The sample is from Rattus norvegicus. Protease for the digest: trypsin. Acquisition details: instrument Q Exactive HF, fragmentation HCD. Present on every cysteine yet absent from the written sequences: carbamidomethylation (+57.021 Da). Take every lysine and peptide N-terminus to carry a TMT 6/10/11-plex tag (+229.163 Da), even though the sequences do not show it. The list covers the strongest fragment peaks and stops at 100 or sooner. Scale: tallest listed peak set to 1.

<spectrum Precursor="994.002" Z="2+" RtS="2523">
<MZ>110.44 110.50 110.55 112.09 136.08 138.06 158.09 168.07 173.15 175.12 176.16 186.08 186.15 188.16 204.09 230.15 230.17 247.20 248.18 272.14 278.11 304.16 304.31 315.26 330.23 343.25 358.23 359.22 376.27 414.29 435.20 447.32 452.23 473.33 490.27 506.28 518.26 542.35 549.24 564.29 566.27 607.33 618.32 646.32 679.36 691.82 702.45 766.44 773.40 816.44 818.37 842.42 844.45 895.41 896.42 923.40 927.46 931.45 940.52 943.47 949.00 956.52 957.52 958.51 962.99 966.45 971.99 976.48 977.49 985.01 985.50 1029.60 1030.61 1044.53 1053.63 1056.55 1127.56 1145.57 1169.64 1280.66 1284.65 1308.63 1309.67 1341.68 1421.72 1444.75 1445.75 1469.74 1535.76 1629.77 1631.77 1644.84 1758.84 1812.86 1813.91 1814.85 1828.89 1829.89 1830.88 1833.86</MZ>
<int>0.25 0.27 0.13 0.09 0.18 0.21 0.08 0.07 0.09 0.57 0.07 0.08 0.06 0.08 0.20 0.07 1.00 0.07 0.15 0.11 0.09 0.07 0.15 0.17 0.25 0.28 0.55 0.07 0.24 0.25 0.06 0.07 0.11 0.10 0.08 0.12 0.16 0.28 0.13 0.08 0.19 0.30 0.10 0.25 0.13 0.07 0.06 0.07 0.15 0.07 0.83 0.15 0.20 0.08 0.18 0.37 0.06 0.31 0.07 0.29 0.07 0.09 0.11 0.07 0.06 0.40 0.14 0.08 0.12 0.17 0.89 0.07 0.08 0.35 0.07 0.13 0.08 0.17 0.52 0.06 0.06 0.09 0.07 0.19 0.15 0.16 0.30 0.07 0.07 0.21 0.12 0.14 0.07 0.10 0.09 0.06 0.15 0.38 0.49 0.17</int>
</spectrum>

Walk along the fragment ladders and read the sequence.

Neutral precursor mass: 1985.989 Da, from m/z 994.002 at charge 2+.

For the y series, read from the C-terminus and start from water plus a proton (19.018):
y1 175.12: +156.10 = R
y3 452.23: +277.11 = a gap that fits N + Y (order open)
y4 566.27: +114.04 = N
y5 679.36: +113.09 = L/I
y6 842.42: +163.06 = Y
y7 943.47: +101.05 = T
y8 1056.55: +113.08 = L/I
y9 1169.64: +113.09 = L/I
y10 1284.65: +115.01 = D
y11 1341.68: +57.03 = G
y12 1469.74: +128.06 = Q
y13 1629.77: +160.03 = C(+57.02)
From the final y ion to the full peptide (MH+): 357.23 = Q with the terminal +229.16

b series, reading in from the N-terminus, initial value a proton (1.007):
b1 358.23: +357.22 = Q with the terminal +229.16
b2 518.26: +160.03 = C(+57.02)
b3 646.32: +128.06 = Q
b5 818.37: +172.05 = a gap that fits D + G (order open)
b6 931.45: +113.08 = L/I
b7 1044.53: +113.08 = L/I
b8 1145.57: +101.04 = T
b9 1308.63: +163.06 = Y
b10 1421.72: +113.09 = L/I
b11 1535.76: +114.04 = N
b13 1812.86: +277.10 = a gap that fits N + Y (order open)
Going from the last b ion to the whole peptide (MH+ minus water): 156.13 = R

Together the steps give QCQGDLLTYLN{277.10}R, with each open stretch written as its mass. I and L are not distinguished.

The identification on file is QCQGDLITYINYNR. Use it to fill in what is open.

Gap 277.10 -> YN (277.106)
Total: 1985.983 Da calculated, 1985.989 Da from the precursor.

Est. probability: 99%
Assigned peaks: 112.09 is immonium R-NH3 | 136.08 is immonium Y | 158.09 is y1-NH3 | 175.12 is y1 | 230.17 is cleaved tag | 272.14 is y2-NH3 | 278.11 is internal NY | 330.23 is a1 | 358.23 is b1 | 435.20 is y3-NH3 | 452.23 is y3 | 490.27 is a2 | 518.26 is b2 | 549.24 is y4-NH3 | 566.27 is y4 | 618.32 is a3 | 646.32 is b3 | 679.36 is y5 | 818.37 is b5 | 842.42 is y6 | 931.45 is b6 | 943.47 is y7 | 985.01 is precursor-H2O^2 | 985.50 is precursor-NH3^2 | 1044.53 is b7 | 1056.55 is y8 | 1127.56 is b8-H2O | 1145.57 is b8 | 1169.64 is y9 | 1280.66 is a9 | 1284.65 is y10 | 1308.63 is b9 | 1341.68 is y11 | 1421.72 is b10 | 1469.74 is y12 | 1535.76 is b11 | 1629.77 is y13 | 1812.86 is b13